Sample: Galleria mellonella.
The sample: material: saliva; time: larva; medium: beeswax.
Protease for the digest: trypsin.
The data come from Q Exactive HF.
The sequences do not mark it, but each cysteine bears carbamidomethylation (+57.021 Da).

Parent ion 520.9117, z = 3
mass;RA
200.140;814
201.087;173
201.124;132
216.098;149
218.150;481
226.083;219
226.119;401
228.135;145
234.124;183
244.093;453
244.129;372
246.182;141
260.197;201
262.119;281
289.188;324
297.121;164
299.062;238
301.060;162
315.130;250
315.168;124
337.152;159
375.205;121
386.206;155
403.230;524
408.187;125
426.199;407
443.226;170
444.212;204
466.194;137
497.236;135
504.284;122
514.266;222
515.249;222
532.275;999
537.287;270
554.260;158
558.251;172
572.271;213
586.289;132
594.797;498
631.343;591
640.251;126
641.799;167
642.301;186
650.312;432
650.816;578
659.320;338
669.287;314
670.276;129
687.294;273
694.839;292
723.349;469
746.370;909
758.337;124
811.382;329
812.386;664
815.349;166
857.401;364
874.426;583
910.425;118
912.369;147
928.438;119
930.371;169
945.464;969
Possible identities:
1) N(+0.98)GAEDKAQDVENAAK, 0.99
Modifications: deamidation on N1 | Calculated mass: 1559.7063 Da | Matched intensity: 70% | Backbone bonds with an ion: 13 of 14 | Measured neutral mass: 1559.713 Da | Residues the ladder does not order: A14-K15
Fragment assignments: 532.275 y5; 945.464 y9; 746.370 y7; 200.140 y2-18; 631.343 y6; 874.426 y8; 650.816 y12-18^2 iso1; 403.230 y4; 594.797 y11^2; 218.150 y2; 723.349 y14^2; 244.093 b3; 650.312 y12-18^2; 244.129 DK internal; 857.401 y8-17; 659.320 y12^2; 289.188 y3; 669.287 b7-18; 694.839 y13^2; 687.294 b7; 537.287 y10^2; 315.130 AQD internal; 514.266 y5-18; 515.249 y5-17; 226.083 b3-18; 444.212 AEDK internal; 201.087 AE internal; 443.226 DKAQ internal; 815.349 b8; 386.206 y4-17; 216.098 a3; 912.369 b9-18; 586.289 y11-17^2; 201.124 y2-17; 315.168 DKA internal; 928.438 y9-17